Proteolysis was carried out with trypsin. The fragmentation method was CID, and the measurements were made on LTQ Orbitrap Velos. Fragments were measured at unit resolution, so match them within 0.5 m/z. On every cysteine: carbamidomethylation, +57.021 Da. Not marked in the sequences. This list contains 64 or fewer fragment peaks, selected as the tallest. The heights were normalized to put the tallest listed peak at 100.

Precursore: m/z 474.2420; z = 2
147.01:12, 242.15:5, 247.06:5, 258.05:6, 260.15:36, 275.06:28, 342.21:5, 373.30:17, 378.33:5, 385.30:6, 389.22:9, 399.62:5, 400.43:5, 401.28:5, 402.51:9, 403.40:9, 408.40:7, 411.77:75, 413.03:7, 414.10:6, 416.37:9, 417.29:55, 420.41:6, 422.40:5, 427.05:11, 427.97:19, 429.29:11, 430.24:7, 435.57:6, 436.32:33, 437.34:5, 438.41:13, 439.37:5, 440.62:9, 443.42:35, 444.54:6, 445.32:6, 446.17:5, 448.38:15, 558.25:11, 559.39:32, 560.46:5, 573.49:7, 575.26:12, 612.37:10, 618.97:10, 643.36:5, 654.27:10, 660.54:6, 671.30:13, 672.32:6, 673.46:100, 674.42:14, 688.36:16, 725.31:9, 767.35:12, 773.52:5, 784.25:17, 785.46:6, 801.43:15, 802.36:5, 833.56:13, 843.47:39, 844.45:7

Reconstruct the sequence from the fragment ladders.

The neutral mass is 946.469 Da for the 2+ precursor at m/z 474.2420.

y series, reading in from the C-terminus, initial value water plus a proton (19.018):
y1 147.01: +127.99 = K/Q
y2 260.15: +113.14 = L/I
y3 373.30: +113.15 = L/I
y4 559.39: +186.09 = W
y5 673.46: +114.07 = N
y6 833.56: +160.10 = C(+57.02)
From the final y ion to the full peptide (MH+): 113.92 = N

Start at 1.007 (a proton) and follow the b series from the N-terminus:
b2 275.06: +274.05 = possibly C(+57.02) + N, or H + H (order not shown)
b3 389.22: +114.16 = N
b4 575.26: +186.04 = W
b5 688.36: +113.10 = L/I
b6 801.43: +113.07 = L/I
Delta mass, final b ion to full peptide (MH+ minus water): 128.04 = K/Q

It matches NCNWILK, which is 946.469 Da by calculation. The masses do not tell L from I or K from Q, so that choice is not read from the ladders.

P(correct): 0.99
Marked peaks: y_5+ (673.46), y_6++ (417.29), y_2+ (260.15), y_4+ (559.39), b_2+ (275.06), y_3+ (373.30), b_5+ (688.36), b_6+ (801.43), y_5+ iso1 (674.42), b_5-NH3+ (671.30), y_6+ (833.56), b_4+ (575.26), y_1+ (147.01), b_4-NH3+ (558.25), b_3+ (389.22), b_2-NH3+ (258.05), b_5-NH3+ iso1 (672.32), b_6+ iso1 (802.36), a_2+ (247.06), y_2-H2O+ (242.15), y_4+ iso1 (560.46)